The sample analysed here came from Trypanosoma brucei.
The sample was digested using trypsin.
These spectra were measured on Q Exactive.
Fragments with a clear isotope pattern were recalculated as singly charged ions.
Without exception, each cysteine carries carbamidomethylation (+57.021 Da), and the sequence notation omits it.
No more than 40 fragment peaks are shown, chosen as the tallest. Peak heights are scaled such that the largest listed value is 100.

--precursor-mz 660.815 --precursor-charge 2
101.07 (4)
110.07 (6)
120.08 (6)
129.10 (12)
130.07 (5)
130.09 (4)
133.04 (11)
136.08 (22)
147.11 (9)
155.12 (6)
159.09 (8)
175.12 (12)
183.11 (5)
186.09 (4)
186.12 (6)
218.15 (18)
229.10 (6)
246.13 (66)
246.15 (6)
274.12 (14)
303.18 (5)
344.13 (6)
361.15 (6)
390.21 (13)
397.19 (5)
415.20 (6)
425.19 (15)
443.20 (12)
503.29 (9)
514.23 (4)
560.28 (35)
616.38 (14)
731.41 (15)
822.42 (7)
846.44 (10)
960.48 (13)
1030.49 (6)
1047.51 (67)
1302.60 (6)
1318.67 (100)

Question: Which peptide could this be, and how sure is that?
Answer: CLSNDDLLSGAR, probability 99%

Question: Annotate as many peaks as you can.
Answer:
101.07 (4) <unknown>
110.07 (6) <unknown>
120.08 (6) <unknown>
129.10 (12) <unknown>
130.07 (5) <unknown>
130.09 (4) <unknown>
133.04 (11) <a1>
136.08 (22) <unknown>
147.11 (9) <unknown>
155.12 (6) <unknown>
159.09 (8) <unknown>
175.12 (12) <y1>
183.11 (5) <unknown>
186.09 (4) <unknown>
186.12 (6) <unknown>
218.15 (18) <unknown>
229.10 (6) <unknown>
246.13 (66) <a2>
246.15 (6) <y2>
274.12 (14) <b2>
303.18 (5) <y3>
344.13 (6) <unknown>
361.15 (6) <b3>
390.21 (13) <y4>
397.19 (5) <unknown>
415.20 (6) <unknown>
425.19 (15) <unknown>
443.20 (12) <unknown>
503.29 (9) <y5>
514.23 (4) <unknown>
560.28 (35) <unknown>
616.38 (14) <y6>
731.41 (15) <y7>
822.42 (7) <unknown>
846.44 (10) <y8>
960.48 (13) <y9>
1030.49 (6) <y10-NH3>
1047.51 (67) <y10>
1302.60 (6) <unknown>
1318.67 (100) <unknown>

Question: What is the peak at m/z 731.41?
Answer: It is y7 at m/z 731.41: the last 7 residues (DLLSGAR), charge 1+.

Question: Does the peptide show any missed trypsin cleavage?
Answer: No.

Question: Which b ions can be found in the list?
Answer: b2 and b3.